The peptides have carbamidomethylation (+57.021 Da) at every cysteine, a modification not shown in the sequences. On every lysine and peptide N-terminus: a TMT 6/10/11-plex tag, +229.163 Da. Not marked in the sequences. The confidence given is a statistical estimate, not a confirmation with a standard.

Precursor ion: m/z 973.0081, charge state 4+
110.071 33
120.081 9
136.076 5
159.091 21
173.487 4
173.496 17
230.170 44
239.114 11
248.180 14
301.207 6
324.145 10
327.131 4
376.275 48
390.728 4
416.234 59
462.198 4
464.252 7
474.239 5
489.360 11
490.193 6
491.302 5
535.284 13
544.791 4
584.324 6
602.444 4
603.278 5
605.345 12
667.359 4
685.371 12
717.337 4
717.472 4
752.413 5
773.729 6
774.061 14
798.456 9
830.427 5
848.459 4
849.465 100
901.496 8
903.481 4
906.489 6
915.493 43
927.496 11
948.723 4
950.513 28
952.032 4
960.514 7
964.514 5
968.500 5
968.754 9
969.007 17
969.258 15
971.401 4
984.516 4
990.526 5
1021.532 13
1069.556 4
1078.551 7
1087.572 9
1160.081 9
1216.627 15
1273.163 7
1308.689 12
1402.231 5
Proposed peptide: ADPATIEGCSQLKPDNYLLAWHTPFNDK (confident)
Chemical formula: C167[13C]12H273N40[15N]3O51S; Theoretical neutral mass: 3888.0125 Da; Precursor error: -2.4 ppm; Bonds covered: 21 of 27; Source protein: Inactive ADP-ribosyltransferase ARH2 (ADPRHL1, A0A4X1U197); Location: 99-126; Measured neutral mass: 3888.003 Da
Peak labels:
- imm H, 110.071
- imm F, 120.081
- imm Y, 136.076
- imm W, 159.091
- cleaved tag, 230.170
- internal-HT, 239.114
- b1, 301.207
- internal-WH, 324.145
- internal-PDN, 327.131
- y1, 376.275
- b2, 416.234
- internal-PDNY, 490.193
- y2, 491.302
- y7-H2O²⁺, 535.284
- b4, 584.324
- internal-PDNYL, 603.278
- y3, 605.345
- b5-H2O, 667.359
- b5, 685.371
- y4, 752.413
- b6, 798.456
- y5, 849.465
- b13-H2O²⁺, 906.489
- b13²⁺, 915.493
- b7, 927.496
- y6, 950.513
- precursor-H2O⁴⁺, 968.500
- precursor-NH3⁴⁺, 968.754
- precursor-NH3⁴⁺ isotope, 969.007
- precursor-NH3⁴⁺ 2nd isotope, 969.258
- b8, 984.516
- b15²⁺, 1021.532
- y7-H2O, 1069.556
- b16²⁺, 1078.551
- y7, 1087.572
- b17²⁺, 1160.081
- b18²⁺, 1216.627
- b19²⁺, 1273.163
- b20²⁺, 1308.689

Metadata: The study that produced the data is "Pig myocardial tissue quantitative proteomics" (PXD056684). Derived from Sus scrofa domesticus. Proteolysis: trypsin. MS/MS on Orbitrap Fusion, fragmentation by HCD.